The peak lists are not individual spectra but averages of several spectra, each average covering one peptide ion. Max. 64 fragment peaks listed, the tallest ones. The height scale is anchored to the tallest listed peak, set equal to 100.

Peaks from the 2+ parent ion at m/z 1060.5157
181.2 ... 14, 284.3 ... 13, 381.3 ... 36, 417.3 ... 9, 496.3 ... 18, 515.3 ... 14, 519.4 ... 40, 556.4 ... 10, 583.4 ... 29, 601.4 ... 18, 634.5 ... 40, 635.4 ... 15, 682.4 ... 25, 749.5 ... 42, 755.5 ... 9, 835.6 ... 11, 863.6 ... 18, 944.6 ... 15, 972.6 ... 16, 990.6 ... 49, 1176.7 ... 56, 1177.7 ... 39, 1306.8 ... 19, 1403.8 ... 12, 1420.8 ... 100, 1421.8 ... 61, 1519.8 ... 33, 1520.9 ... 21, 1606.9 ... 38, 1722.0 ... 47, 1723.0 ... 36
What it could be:
- SPTIDSVDESVQLDDTLSAK - high, 90%
PTMs: none; Formula: C88H146N22O38; Monoisotopic mass: 2119.0168 Da; Explained intensity: 87%; Backbone bonds with an ion: 9 of 19
Annotated peaks:
381.3,b4-H2O
496.3,b5-H2O
519.4,y5
583.4,b6-H2O
601.4,b6
634.5,y6
635.4,y6 M+1
682.4,b7-H2O
749.5,y7
944.6,b9
972.6,y9-H2O
990.6,y9
1176.7,y11
1177.7,y11 M+1
1403.8,y13-NH3
1420.8,y13
1421.8,y13 M+1
1519.8,y14
1520.9,y14 M+1
1606.9,y15
1722.0,y16
1723.0,y16 M+1

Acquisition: Taxon: Zea mays. Fragmentation was carried out by HCD. MS2 resolution: low (0.5 m/z tolerance).